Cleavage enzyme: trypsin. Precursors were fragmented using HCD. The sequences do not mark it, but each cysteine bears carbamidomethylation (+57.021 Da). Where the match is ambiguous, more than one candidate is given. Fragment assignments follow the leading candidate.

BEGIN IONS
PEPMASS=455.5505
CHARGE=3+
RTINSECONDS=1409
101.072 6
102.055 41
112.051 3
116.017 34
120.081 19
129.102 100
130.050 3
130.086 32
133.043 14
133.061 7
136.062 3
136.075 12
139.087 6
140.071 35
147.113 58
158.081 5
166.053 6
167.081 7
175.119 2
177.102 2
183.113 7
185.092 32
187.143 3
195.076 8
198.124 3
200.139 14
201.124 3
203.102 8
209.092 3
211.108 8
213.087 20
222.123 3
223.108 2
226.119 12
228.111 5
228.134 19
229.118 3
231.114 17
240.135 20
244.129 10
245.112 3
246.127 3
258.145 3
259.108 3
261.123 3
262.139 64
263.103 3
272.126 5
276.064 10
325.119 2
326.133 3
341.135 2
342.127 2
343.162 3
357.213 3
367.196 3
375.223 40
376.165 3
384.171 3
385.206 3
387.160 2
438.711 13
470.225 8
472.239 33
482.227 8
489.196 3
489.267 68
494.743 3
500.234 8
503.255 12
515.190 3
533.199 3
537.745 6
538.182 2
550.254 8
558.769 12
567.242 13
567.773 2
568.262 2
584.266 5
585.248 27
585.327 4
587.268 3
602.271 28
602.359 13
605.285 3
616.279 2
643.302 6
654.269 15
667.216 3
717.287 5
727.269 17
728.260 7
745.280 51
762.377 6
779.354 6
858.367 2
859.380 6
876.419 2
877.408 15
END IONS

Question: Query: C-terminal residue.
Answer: Lysine, symbol K.

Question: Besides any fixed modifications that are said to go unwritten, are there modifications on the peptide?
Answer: No modifications to list.

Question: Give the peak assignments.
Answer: 102.06 is a1, 129.10 is y1-H2O, 130.09 is y1-NH3, 133.04 is immonium C(cam), 147.11 is y1, 200.14 is int(LN-CO), 201.12 is int(LD-CO), 203.10 is a2, 213.09 is b2-H2O, 228.13 is int(LN), 229.12 is int(LD), 240.14 is int(EK-H2O), 244.13 is y2-H2O, 245.11 is y2-NH3, 258.15 is int(EK), 262.14 is y2, 276.06 is int(DC), 342.13 is b3-H2O, 343.16 is int(NLD), 357.21 is y3-H2O, 375.22 is y3, 470.23 is b4-H2O, 472.24 is y4-NH3, 489.27 is y4, 494.74 is y8-NH3(2+), 503.26 is y8(2+), 533.20 is int(EKDC), 558.77 is y9-H2O(2+), 567.77 is y9(2+), 585.25 is b5-H2O, 585.33 is y5-NH3, 745.28 is b6-H2O, 762.38 is y6, 858.37 is b7-H2O, 877.41 is y7

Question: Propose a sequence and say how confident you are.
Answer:
1. ETEKDCLNLDK (99%)

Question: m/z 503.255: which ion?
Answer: What appears at m/z 503.255 is y8(2+), namely the last 8 residues (KDCLNLDK), charge 2+.

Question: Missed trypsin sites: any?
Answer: 1: after K4.

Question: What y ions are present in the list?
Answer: y1, y2, y3, y4, y6, y7, y8 and y9.